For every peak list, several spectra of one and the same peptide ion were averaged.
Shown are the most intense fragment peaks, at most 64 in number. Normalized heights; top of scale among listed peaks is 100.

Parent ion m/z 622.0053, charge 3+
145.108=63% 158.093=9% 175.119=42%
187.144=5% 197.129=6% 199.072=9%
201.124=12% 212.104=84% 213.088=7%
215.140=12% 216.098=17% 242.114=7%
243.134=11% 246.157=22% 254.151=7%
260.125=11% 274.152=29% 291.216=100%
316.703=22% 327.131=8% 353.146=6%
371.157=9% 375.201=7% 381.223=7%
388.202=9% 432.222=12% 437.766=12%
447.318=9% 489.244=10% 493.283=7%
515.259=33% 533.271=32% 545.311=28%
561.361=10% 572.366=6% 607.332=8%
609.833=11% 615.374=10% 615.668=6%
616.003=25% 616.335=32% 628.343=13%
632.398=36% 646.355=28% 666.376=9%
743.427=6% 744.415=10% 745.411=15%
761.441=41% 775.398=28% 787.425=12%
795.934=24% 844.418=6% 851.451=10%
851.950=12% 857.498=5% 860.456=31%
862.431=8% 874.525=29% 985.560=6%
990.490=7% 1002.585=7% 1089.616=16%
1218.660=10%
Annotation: 175.119 (y1 +R) | 447.318 (y2 +K(+144.10)) | 561.361 (y3 +N) | 632.398 (y4 +A) | 316.703 (y4(2+)) | 761.441 (y5 +E) | 381.223 (y5(2+)) | 874.525 (y6 +L) | 437.766 (y6(2+)) | 1002.585 (y7 +Q) | 1089.616 (y8 +S) | 545.311 (y8(2+)) | 1218.660 (y9 +E) | 609.833 (y9(2+)) | 666.376 (y10(2+) +L) | 745.411 (y12(2+) +GT) | 795.934 (y13(2+) +T) | 274.152 (b1 +(+144.10)-E) | 375.201 (b2 +T) | 432.222 (b3 +G) | 533.271 (b4 +T) | 646.355 (b5 +L) | 775.398 (b6 +E) | 862.431 (b7 +S) | 990.490 (b8 +Q) | 158.093 (y1-NH3) | 615.374 (y4-NH3) | 743.427 (y5-H2O) | 744.415 (y5-NH3) | 857.498 (y6-NH3) | 985.560 (y7-NH3) | 493.283 (y7-NH3(2+)) | 787.425 (y13-NH3(2+)) | 515.259 (b4-H2O) | 628.343 (b5-H2O) | 844.418 (b7-H2O) | 246.157 (a1) | 616.003 (precursor-H2O(3+)) | 616.335 (precursor-NH3(3+)) | 187.144 (int. TL-CO) | 197.129 (int. TL-H2O) | 215.140 (int. TL) | 216.098 (int. SQ) | 242.114 (int. TGT-H2O) | 243.134 (int. LE) | 260.125 (int. TGT) | 145.108 (cleaved tag)
Top hit: (+144.10)-ETGTLESQLEANK(+144.10)R [0.99]
Mods: an iTRAQ 4-plex tag on the N-terminus and an iTRAQ 4-plex tag on K13 | Chemical formula: C72[13C]6H134N22[15N]2O28 | Calculated monoisotopic mass: 1862.9941 Da | Explained intensity: 71% | Order taken from the database: none

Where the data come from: The sample was prepared from Plasmodium falciparum. These are HCD spectra.